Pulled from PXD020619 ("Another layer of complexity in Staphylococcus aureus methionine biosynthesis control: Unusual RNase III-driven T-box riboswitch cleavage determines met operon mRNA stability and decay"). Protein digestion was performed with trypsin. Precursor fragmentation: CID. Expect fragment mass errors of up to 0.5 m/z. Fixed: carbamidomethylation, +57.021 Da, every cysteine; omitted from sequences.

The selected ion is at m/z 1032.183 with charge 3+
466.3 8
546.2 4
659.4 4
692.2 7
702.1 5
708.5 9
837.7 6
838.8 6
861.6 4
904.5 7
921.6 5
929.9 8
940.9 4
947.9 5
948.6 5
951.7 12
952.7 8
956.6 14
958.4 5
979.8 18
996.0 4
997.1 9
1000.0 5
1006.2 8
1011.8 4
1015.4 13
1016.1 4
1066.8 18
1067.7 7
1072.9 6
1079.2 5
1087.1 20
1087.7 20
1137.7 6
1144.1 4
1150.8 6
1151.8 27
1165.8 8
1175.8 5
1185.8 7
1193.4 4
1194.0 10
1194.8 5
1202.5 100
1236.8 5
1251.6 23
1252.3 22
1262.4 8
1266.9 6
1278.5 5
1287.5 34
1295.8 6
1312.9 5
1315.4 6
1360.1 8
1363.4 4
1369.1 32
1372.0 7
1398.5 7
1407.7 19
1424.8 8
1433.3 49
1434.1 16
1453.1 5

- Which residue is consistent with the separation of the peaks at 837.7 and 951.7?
  Gap: 114.0 | Match: asparagine (N) | Residue mass: 114.0

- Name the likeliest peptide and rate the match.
  TQEYAVTESQVNNIDK(+8.01)TVDNEIELAPR(+10.01) - near certain, 99%

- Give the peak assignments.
  466.3 = y4, 702.1 = y12 2+, 708.5 = y6, 837.7 = y7, 904.5 = b8-H2O, 929.9 = y16 2+, 951.7 = y8, 952.7 = y8 isotope, 979.8 = y17 2+, 1015.4 = b18 2+, 1066.8 = y9, 1067.7 = y9 isotope, 1087.1 = y19 2+, 1137.7 = b10, 1151.8 = y20 2+, 1165.8 = y10, 1202.5 = y21 2+, 1236.8 = b11, 1251.6 = y22 2+, 1266.9 = y11, 1287.5 = y23 2+, 1315.4 = b23 2+, 1369.1 = y24 2+, 1372.0 = b24 2+, 1433.3 = y25 2+

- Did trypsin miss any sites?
  None were missed.

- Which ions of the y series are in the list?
  y4, y6, y7, y8, y9, y10, y11, y12, y16, y17, y19, y20, y21, y22, y23, y24 and y25.

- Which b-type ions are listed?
  b10, b11, b18, b23 and b24.